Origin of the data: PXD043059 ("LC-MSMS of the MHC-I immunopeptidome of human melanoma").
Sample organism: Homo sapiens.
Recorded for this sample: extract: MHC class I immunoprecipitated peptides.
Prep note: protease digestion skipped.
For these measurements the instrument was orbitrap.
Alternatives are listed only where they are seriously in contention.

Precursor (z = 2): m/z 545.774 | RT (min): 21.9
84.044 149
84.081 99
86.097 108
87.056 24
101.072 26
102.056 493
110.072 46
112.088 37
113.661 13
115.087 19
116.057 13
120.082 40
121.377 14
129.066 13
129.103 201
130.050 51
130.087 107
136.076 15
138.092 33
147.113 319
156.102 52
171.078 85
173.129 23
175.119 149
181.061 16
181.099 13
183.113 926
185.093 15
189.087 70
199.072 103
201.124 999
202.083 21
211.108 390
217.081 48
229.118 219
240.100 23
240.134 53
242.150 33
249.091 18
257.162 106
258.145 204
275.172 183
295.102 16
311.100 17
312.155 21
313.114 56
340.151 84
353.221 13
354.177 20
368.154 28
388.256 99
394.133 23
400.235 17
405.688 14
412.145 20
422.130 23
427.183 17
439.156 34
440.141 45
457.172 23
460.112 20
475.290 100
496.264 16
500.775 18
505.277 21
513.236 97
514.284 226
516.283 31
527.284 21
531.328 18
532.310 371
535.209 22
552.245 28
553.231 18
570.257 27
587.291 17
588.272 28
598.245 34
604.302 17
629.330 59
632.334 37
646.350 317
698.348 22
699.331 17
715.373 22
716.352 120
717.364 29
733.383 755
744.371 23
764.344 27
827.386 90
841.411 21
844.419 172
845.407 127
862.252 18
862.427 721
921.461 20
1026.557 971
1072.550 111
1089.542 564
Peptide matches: {"EVESNGSLQK": "99%"}
Chemical formula: C44H75N13O19
Matched intensity: 60%
Taxon: Homo sapiens
Order not fixed by the main ion series: E1-V2
Fragment assignments: 147.11 [y1 +K] | 275.17 [y2 +Q] | 388.26 [y3 +L] | 475.29 [y4 +S] | 532.31 [y5 +G] | 646.35 [y6 +N] | 733.38 [y7 +S] | 862.43 [y8 +E] | 229.12 [b2 +EV] | 129.10 [y1-H2O] | 130.09 [y1-NH3] | 257.16 [y2-H2O] | 258.15 [y2-NH3] | 629.33 [y6-NH3] | 715.37 [y7-H2O] | 716.35 [y7-NH3] | 844.42 [y8-H2O] | 845.41 [y8-NH3] | 211.11 [b2-H2O] | 340.15 [b3-H2O] | 427.18 [b4-H2O] | 598.25 [b6-H2O] | 102.06 [a1] | 201.12 [a2] | 189.09 [int ES-CO] | 199.07 [int ES-H2O] | 202.08 [int SN] | 217.08 [int ES] | 242.15 [int LQ] | 84.04 [immonium E-H2O] | 84.08 [immonium K-NH3] | 86.10 [immonium L/I] | 87.06 [immonium N] | 101.07 [immonium Q]